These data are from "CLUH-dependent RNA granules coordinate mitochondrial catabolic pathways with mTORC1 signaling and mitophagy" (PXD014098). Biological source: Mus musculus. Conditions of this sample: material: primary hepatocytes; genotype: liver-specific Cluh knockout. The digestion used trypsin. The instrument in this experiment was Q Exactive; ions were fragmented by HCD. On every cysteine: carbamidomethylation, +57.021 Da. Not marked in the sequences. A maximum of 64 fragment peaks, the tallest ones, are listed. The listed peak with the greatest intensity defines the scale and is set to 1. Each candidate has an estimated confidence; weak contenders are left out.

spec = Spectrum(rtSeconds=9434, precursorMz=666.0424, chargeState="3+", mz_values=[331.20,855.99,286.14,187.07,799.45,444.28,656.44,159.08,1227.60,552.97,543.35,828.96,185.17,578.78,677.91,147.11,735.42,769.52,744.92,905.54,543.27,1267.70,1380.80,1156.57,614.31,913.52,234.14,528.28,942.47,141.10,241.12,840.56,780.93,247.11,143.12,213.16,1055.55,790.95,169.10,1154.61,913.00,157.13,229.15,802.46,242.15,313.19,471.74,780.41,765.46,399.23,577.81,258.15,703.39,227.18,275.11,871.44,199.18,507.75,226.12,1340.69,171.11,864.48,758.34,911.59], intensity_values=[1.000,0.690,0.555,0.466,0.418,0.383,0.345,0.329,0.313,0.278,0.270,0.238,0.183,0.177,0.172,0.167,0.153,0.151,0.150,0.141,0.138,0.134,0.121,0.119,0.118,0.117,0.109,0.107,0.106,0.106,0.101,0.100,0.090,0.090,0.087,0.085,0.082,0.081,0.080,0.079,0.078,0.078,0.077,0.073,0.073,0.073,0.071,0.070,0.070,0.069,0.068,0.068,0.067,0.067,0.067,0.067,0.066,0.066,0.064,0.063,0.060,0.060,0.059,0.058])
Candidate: DAVIQN(+0.98)TRDAAAILVLPSK - 95%
Monoisotopic mass: 1995.1001 Da
Precursor error: +2.7 ppm
Species: Mus musculus
Measured neutral mass: 1995.105 Da
Order not shown by the fragments: D1-A2, T7-D9
Ions assigned: 143.12 -> internal-AV-CO, 147.11 -> y(1), 159.08 -> a(2), 171.11 -> internal-AV, 185.17 -> internal-VI-CO, 187.07 -> b(2), 199.18 -> internal-IL-CO, 213.16 -> internal-VI, 227.18 -> internal-IL, 234.14 -> y(2), 242.15 -> internal-IQ, 258.15 -> a(3), 286.14 -> b(3), 313.19 -> y(3)-H2O, 331.20 -> y(3), 399.23 -> b(4), 444.28 -> y(4), 507.75 -> b(9)++, 543.27 -> b(10)++, 543.35 -> y(5), 578.78 -> b(11)++, 614.31 -> b(12)++, 656.44 -> y(6), 677.91 -> y(13)++, 735.42 -> y(14)++, 769.52 -> y(7), 790.95 -> y(15)-NH3++, 799.45 -> y(15)++, 840.56 -> y(8), 855.99 -> y(16)++, 905.54 -> y(17)++, 911.59 -> y(9), 1156.57 -> b(11), 1227.60 -> b(12), 1340.69 -> b(13)